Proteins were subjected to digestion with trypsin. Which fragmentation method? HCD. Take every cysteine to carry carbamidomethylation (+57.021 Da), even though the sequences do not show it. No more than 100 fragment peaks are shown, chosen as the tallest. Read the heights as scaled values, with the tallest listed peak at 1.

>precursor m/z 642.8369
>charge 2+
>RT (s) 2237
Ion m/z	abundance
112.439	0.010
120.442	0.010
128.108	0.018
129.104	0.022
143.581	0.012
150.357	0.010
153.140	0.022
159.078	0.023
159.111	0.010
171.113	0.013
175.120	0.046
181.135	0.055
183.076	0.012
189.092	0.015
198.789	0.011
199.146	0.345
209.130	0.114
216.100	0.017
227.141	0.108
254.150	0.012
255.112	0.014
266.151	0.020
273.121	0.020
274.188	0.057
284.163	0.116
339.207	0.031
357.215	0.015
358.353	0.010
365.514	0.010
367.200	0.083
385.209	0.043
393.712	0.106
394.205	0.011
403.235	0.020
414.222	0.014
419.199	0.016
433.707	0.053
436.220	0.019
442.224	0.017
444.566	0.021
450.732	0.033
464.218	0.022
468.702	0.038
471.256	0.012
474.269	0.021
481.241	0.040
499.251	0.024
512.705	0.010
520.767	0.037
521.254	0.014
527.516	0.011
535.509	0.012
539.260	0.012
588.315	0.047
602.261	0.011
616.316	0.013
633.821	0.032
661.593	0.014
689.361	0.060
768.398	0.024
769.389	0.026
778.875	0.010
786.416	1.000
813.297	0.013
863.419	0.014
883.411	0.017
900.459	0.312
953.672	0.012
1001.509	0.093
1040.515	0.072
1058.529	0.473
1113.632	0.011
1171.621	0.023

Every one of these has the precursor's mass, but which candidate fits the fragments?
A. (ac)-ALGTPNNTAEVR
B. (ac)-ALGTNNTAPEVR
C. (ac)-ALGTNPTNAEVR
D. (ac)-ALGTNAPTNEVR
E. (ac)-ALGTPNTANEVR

The answer is C, (ac)-ALGTNPTNAEVR.

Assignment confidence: 0.99
Peak identities:
* 786.416 = y7
* 1058.529 = y10
* 199.146 = a2
* 900.459 = y8
* 284.163 = b3
* 209.130 = b2-H2O
* 227.141 = b2
* 393.712 = y7++
* 1001.509 = y9
* 367.200 = b4-H2O
* 1040.515 = y10-H2O
* 689.361 = y6
* 274.188 = y2
* 588.315 = y5
* 175.120 = y1
* 385.209 = b4
* 481.241 = b5-H2O
* 520.767 = y10-H2O++
* 450.732 = y8++
* 769.389 = y7-NH3
* 768.398 = y7-H2O
* 499.251 = b5
* 1171.621 = y11
* 159.078 = internal GT
* 474.269 = y4
* 266.151 = b3-H2O
* 403.235 = y3
* 273.121 = internal GTN
* 216.100 = internal TN
* 442.224 = y8-NH3++
* 357.215 = a4
* 255.112 = internal GTN-H2O
* 521.254 = y10-NH3++
* 171.113 = internal LG
* 471.256 = a5